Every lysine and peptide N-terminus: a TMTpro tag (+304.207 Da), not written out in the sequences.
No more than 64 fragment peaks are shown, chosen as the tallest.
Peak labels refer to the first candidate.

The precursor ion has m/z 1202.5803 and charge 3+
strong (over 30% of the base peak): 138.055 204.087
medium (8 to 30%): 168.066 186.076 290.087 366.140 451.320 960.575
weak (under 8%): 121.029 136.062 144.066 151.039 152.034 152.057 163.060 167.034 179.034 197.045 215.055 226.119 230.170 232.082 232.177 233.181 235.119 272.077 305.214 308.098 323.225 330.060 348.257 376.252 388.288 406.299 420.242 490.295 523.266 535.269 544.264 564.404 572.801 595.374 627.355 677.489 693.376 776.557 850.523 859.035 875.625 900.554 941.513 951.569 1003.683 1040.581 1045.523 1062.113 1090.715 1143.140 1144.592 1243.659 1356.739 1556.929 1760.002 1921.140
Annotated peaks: HexNAc fragment at 138.055 | HexNAc at 204.087 | HexNAc-2H2O at 168.066 | HexNAc-H2O at 186.076 | HexHexNAc at 366.140 | NeuGc-H2O at 290.087 | y1 at 451.320 | Y1 2+ at 960.575 | intact tag at 305.214 | y3 at 677.489 | HexNAc fragment at 144.066 | y2 at 564.404 | Y0 2+ at 859.035 | y4 at 776.557 | NeuGc at 308.098 | b1 at 376.252 | b2 at 490.295 | Y2 2+ at 1062.113 | y8 at 1090.715 | b3 at 627.355 | b7 at 941.513 | y5 at 875.625 | a1 at 348.257 | Y3 2+ at 1143.140 | y7 at 1003.683 | b8 at 1040.581
Top hit: AN(+1888.65)HSGAVVLLK
Confidence: 0.90
Could also be: n/a
Molecular formula: C136[13C]14H251N21[15N]4O74
Monoisotopic mass: 3604.6997 Da
Precursor error: +5.4 ppm
Matched intensity: 80%
Bonds covered: 9 of 10
Species: Mus musculus
Precursor neutral mass: 3604.719 Da
Stretches of unproven order: G5-A6

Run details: Material from Mus musculus was analysed. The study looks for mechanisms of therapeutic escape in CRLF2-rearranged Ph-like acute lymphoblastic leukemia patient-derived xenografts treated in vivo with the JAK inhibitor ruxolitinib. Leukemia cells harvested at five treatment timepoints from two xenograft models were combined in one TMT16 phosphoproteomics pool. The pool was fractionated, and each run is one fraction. The sample: run type: fraction series; material: leukemia cells from xenograft; health: CRLF2-rearranged Ph-like B-cell acute lymphoblastic leukemia; treatment: ruxolitinib in vivo; extract: TiO2 phosphopeptide enrichment; mixed channels: ruxolitinib 0, 3, 7, 28, 56 days in two xenograft models; fraction: 9. The enzyme used for digestion was trypsin. Acquired on Q Exactive HF with HCD.